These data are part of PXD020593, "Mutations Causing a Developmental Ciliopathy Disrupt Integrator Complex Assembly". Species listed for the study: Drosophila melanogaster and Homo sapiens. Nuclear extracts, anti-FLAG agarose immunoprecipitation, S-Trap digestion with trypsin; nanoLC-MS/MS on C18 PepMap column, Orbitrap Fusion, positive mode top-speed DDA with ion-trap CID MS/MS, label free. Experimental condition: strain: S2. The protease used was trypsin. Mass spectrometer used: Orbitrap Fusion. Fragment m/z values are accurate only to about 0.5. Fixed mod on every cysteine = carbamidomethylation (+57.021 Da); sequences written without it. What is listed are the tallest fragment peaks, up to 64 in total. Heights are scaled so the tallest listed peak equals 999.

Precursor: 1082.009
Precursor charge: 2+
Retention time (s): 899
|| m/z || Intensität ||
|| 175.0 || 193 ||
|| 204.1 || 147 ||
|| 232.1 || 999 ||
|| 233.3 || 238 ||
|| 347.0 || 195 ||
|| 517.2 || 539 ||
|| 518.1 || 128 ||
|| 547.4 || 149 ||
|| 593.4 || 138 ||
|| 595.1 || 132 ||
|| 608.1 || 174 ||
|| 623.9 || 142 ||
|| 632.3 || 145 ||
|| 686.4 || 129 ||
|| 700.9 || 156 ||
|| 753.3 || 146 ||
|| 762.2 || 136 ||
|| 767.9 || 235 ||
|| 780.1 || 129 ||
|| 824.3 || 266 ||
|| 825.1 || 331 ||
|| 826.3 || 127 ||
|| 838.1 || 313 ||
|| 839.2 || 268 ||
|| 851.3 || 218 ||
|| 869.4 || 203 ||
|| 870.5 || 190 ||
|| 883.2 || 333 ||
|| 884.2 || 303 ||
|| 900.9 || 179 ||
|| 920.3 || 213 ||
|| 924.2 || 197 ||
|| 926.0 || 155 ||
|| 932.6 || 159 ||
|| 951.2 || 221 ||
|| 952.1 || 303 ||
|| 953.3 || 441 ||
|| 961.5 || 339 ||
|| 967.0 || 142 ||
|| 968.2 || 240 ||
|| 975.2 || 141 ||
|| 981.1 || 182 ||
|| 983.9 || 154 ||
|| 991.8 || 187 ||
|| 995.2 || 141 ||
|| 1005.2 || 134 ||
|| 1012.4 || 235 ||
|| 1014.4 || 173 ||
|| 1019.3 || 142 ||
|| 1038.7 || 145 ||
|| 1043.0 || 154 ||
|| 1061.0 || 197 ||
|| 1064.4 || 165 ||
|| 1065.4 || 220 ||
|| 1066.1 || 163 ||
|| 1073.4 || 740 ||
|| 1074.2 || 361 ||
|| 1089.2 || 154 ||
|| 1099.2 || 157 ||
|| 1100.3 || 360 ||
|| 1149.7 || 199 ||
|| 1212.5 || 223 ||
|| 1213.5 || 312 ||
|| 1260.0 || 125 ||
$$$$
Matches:
- IEGTDHNAIISEHNDLGN[Deamidated]GR, probability 98%
Molecular formula: C88H139N29O35; Theoretical neutral mass: 2161.9988 Da; Share of listed intensity explained: 33%; Bonds covered: 11 of 19; Precursor neutral mass: 2162.003 Da
Assigned peaks: 175.0 -> y1 | 232.1 -> y2 | 347.0 -> y3 | 517.2 -> y5 | 632.3 -> y6 | 883.2 -> y8 | 1012.4 -> y9 | 1099.2 -> y10 | 1212.5 -> y11 | 932.6 -> y17++ | 838.1 -> b8 | 951.2 -> b9 | 1064.4 -> b10 | 1073.4 -> precursor-H2O++ | 518.1 -> y5 iso1